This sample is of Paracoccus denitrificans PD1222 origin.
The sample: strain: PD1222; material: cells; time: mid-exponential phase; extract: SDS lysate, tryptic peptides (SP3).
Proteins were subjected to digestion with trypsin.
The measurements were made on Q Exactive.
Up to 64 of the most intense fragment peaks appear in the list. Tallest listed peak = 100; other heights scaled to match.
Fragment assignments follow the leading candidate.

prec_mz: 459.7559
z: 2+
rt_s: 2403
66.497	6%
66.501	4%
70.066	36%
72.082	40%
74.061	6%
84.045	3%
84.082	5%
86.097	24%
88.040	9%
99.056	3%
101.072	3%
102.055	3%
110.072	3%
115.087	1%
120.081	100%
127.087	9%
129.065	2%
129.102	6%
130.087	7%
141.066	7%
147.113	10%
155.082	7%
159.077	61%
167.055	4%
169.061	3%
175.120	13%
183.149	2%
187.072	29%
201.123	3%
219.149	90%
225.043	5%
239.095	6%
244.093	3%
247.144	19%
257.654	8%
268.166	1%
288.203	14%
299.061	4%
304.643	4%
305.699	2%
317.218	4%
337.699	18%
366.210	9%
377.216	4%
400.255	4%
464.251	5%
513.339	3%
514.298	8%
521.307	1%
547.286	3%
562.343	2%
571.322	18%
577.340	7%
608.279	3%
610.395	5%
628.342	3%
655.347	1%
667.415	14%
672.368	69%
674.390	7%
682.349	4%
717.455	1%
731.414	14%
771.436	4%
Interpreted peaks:
ion	m/z
Imm-P	70.066
Imm-V	72.082
Imm-T	74.061
Imm-E-H2O	84.045
Imm-L/I	86.097
Imm-E	102.055
Imm-F	120.081
int GP-CO	127.087
int TG-H2O	141.066
int GP	155.082
int TG	159.077
y1	175.120
int VT	201.123
a2	219.149
b2	247.144
y4++	257.654
y2	288.203
y7-H2O++	377.216
y4	514.298
y5	571.322
y6-NH3	655.347
y6	672.368
y7	771.436
Likeliest peptide: FVTGPELR
P(correct): 99%
Not ruled out: none
PTMs: none
Molecular formula: C42H67N11O12
Precursor mass error: +0.2 ppm
Explained intensity: 70%
Bond coverage: 6 of 7
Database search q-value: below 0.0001
Protein's organism: Paracoccus denitrificans
Measured neutral mass: 917.497 Da